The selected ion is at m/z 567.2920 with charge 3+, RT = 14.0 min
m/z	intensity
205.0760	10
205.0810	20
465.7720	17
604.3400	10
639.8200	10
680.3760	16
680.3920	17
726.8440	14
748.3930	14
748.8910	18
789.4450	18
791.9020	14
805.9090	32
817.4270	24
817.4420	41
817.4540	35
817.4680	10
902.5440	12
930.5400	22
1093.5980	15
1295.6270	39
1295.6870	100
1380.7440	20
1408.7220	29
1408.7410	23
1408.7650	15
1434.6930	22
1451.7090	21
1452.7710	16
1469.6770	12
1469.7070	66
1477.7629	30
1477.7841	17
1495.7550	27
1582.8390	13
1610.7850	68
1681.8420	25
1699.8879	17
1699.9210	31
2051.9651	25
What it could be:
#1 VNPRVNHLYSDLSDA (prob. 0.99)
Monoisotopic mass: 1698.8325 Da
Precursor error: +12.7 ppm
Intensity explained: 50%
From protein: Plastin-2 (LCP1, P13796)
Protein positions: 409-423
Species: Homo sapiens
Measured neutral mass: 1698.854 Da
Order taken from the database: V1-N6, S10-D11
Assignments:
y2 205.0810
b8++ 465.7720
b11-NH3++ 639.8200
b6 680.3760
b13++ 748.3930
b13++ isotope 748.8910
a7 789.4450
b14++ 805.9090
b7 817.4420
b8 930.5400
b9 1093.5980
b11 1295.6270
a12 1380.7440
b12 1408.7410
y13-NH3 1469.7070
b13-H2O 1477.7629
b13 1495.7550
b14 1610.7850

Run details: Taxonomy: Homo sapiens. Conditions of this sample: run type: fraction series; material: HLA-homozygous B lymphoblastoid cells; medium: RPMI with 15% fetal bovine serum and sodium pyruvate; extract: HLA-DQ-bound peptides (SPVL3 antibody affinity eluate); fraction: RP-HPLC fraction 20. A protease was not used on the sample before the peptides were measured. Instrument = TripleTOF 5600.